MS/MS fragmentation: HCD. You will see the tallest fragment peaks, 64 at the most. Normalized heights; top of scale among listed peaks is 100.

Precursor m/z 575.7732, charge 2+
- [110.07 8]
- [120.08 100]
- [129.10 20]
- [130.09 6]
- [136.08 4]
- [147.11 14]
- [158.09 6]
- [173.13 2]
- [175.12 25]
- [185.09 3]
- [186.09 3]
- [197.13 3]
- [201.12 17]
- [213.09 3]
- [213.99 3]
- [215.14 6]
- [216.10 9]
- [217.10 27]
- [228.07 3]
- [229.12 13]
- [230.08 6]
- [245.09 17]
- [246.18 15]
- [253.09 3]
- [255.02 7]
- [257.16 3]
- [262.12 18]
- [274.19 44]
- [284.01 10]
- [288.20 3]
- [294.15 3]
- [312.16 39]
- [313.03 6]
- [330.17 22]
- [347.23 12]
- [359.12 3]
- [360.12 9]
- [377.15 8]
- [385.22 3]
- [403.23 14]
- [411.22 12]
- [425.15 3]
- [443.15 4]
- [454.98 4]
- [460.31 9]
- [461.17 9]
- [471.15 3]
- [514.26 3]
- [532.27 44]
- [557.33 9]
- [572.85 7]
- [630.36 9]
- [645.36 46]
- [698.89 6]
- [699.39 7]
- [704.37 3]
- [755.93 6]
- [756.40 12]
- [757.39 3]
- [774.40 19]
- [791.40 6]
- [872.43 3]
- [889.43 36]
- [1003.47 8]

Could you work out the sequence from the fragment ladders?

The precursor at m/z 575.7732 with charge 2+ has a neutral mass of 1149.532 Da.

Starting from water plus a proton (19.018), the y series reads from the C-terminus:
y1 175.12: +156.10 = R
y2 274.19: +99.07 = V
y3 403.23: +129.04 = E
y4 532.27: +129.04 = E
y5 645.36: +113.09 = L/I
y6 774.40: +129.04 = E
y7 889.43: +115.03 = D
y8 1003.47: +114.04 = N
MH+ minus the last y ion: 147.07 = F

The b-ion series, read from the N-terminus, with a start of 1.007 (one proton):
b2 262.12: +261.11 = a gap, perhaps F + N
b3 377.15: +115.03 = D

The peptide comes out as FNDEIEEVR, calculated mass 1149.530 Da. Telling L from I takes more than these masses.

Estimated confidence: 99%
Annotated peaks:
imm(F): 120.08
y5: 645.36
y2: 274.19
y4: 532.27
y7: 889.43
y1: 175.12
y6: 774.40
b2: 262.12
b2-NH3: 245.09
internal-EV-CO: 201.12
y3: 403.23
internal-EV: 229.12
b3-NH3: 360.12
y8: 1003.47
b3: 377.15
internal-ND: 230.08
y1-NH3: 158.09
y4-H2O: 514.26
internal-NDE: 359.12
y2-NH3: 257.16
y3-H2O: 385.22